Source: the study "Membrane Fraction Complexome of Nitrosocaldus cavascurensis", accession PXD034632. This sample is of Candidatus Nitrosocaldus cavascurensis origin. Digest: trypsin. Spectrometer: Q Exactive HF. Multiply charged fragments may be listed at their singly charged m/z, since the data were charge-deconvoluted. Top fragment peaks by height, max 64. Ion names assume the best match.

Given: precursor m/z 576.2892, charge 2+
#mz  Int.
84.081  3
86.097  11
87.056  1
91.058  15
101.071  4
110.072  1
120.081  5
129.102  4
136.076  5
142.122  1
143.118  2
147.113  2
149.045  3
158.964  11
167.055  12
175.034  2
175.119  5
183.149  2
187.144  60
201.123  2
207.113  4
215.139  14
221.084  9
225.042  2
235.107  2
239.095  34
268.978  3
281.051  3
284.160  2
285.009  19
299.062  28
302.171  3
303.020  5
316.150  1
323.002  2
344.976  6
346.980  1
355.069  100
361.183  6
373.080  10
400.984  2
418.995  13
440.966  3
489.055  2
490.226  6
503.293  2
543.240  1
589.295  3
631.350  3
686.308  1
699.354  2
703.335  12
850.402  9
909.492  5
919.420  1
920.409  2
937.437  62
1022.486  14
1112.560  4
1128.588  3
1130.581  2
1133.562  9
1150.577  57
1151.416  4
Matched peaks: L/I immonium at 86.097 | N immonium at 87.056 | F immonium at 120.081 | y1 at 175.119 | a2 at 187.144 | b2 at 215.139 | b3-18 at 284.160 | b3 at 302.171 | y3 at 361.183 | y4 at 490.226 | y5 at 589.295 | y6-17 at 686.308 | y6 at 703.335 | y7 at 850.402 | y8-18 at 919.420 | y8-17 at 920.409 | y8 at 937.437
Proposed peptides: {"TISFNVEGER": "secure"}
Mods: none
Intensity explained: 33%
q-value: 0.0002
Measured neutral mass: 1150.564 Da